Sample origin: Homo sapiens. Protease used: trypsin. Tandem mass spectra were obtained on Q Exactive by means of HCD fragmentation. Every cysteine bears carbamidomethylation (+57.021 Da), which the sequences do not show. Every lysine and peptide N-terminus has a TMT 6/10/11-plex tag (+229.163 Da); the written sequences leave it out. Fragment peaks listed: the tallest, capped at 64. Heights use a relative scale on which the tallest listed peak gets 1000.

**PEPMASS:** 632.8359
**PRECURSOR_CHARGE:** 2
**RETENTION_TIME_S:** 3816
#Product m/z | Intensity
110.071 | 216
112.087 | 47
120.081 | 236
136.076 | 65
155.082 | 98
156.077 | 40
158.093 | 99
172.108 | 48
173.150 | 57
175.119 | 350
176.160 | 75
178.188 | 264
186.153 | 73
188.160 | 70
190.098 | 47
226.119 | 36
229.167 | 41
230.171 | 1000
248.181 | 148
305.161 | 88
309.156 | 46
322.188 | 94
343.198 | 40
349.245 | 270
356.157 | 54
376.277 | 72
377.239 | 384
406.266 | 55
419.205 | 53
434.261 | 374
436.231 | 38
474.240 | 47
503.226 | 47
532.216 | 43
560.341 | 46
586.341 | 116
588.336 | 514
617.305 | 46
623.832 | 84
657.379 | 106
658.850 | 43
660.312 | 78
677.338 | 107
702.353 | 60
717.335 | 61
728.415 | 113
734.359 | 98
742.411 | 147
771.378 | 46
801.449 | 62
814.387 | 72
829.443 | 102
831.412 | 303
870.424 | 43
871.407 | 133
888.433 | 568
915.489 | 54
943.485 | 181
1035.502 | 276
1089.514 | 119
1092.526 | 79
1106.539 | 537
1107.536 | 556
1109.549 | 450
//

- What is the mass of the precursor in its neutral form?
  With 1.00728 as the proton mass, (m/z − 1.00728) × 2 = 1263.657 Da.

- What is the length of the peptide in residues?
  10 residues in total.

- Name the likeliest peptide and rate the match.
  {"FGPGPGSNFR": "high, 99%"}

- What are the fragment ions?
  230.171 tag ion, 888.433 y9, 588.336 b4, 377.239 b1, 434.261 b2, 175.119 y1, 831.412 y8, 349.245 a1, 120.081 immonium F, 943.485 b8, 742.411 b6, 871.407 y9-NH3, 677.338 y6, 829.443 b7, 158.093 y1-NH3, 734.359 y7, 155.082 int. GP, 322.188 y2, 305.161 y2-NH3, 623.832 precursor-H2O^2+, 660.312 y6-NH3, 814.387 y8-NH3, 801.449 a7, 717.335 y7-NH3, 406.266 a2, 915.489 a8, 356.157 int. PGSN, 419.205 y3-NH3, 112.087 immonium R-NH3, 503.226 int. PGSNF, 560.341 a4, 309.156 int. GPGP, 870.424 y9-H2O, 436.231 y3

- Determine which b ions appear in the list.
  b1, b2, b4, b6, b7 and b8.

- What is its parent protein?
  Heterogeneous nuclear ribonucleoproteins A2/B1 (HNRNPA2B1, P22626), residues 219 to 228.

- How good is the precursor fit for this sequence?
  A theoretical m/z of 632.8354 puts the error at +0.7 ppm.